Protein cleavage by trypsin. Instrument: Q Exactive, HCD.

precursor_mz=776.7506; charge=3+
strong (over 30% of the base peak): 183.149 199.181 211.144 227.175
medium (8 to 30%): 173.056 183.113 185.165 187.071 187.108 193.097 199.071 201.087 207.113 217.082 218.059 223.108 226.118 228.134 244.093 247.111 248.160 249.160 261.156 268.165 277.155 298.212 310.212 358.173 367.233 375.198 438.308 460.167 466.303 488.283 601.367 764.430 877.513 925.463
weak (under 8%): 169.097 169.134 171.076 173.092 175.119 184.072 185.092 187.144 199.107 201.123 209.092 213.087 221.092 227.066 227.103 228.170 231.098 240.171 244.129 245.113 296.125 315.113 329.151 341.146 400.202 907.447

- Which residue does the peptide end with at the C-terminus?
  That is lysine (K).

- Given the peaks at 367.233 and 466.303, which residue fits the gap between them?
  Gap of 99.070 observed, consistent with residue mass 99.068 for valine (V).

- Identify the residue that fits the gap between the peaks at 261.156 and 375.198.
  Difference 114.042, in line with asparagine (N) (residue mass 114.043).

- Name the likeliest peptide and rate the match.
  PLVGVSEQDVC[Carbamidomethyl]GPLLYLLNNK, probability 0.99

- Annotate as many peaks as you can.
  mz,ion
261.156,y2
375.198,y3
488.283,y4
601.367,y5
764.430,y6
877.513,y7
211.144,b2
310.212,b3
367.233,b4
466.303,b5
925.463,b9
244.129,y2-NH3
358.173,y3-NH3
907.447,b9-H2O
183.149,a2
438.308,a5
169.097,internal VS-H2O
187.108,internal VS
199.071,internal SE-H2O
199.181,internal LL-CO
217.082,internal SE
218.059,internal C[Carbamidomethyl]G
227.175,internal LL
228.134,internal LN
244.093,internal QD
249.160,internal LY-CO
268.165,internal GPL
277.155,internal LY
315.113,internal C[Carbamidomethyl]GP
460.167,internal SEQD

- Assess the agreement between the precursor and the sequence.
  Computed m/z 776.7471, giving +4.5 ppm error.

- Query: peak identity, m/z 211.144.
  The annotation at m/z 211.144 is b2, which stands for the first 2 residues (PL), charge 1+.